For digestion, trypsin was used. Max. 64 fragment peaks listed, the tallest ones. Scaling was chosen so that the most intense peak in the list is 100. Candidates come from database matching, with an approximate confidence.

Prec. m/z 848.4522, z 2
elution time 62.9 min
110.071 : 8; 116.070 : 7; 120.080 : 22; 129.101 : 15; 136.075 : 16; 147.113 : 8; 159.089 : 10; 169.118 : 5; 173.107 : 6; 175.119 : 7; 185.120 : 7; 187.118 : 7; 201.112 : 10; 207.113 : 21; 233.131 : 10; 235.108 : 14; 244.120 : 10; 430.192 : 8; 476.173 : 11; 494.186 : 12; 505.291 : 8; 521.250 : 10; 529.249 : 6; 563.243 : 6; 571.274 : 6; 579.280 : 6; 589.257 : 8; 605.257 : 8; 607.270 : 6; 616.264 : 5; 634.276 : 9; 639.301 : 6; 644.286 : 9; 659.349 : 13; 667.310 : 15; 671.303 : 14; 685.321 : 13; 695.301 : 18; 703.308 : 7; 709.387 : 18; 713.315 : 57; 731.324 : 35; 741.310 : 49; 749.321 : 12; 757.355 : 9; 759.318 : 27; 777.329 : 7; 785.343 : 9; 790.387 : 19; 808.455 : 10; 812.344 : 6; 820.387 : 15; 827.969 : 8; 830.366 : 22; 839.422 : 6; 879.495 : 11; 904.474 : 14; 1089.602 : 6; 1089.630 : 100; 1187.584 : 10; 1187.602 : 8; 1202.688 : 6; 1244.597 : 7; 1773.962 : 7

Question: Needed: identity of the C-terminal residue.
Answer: Lysine, K.

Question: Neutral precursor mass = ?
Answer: That works out to 1694.890 Da: (m/z − 1.00728) × 2.

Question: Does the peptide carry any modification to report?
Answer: No, none to report.

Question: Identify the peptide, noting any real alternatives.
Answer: SFSGDIPLAVGFGISTK
Confidence in the match: 0.99

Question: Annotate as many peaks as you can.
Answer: y1 147.11, y7 709.39, y8 808.46, y9 879.50, y11 1089.63, b2 235.11, b5 494.19, b6 607.27, y1-H2O 129.10, b5-H2O 476.17, b6-H2O 589.26, a2 207.11, a6 579.28, immonium F 120.08

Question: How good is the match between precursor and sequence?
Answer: Calculated m/z: 848.4512; error: +1.1 ppm.

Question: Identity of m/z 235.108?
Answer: At m/z 235.108: b2, corresponding to the first 2 residues (SF), charge 1+.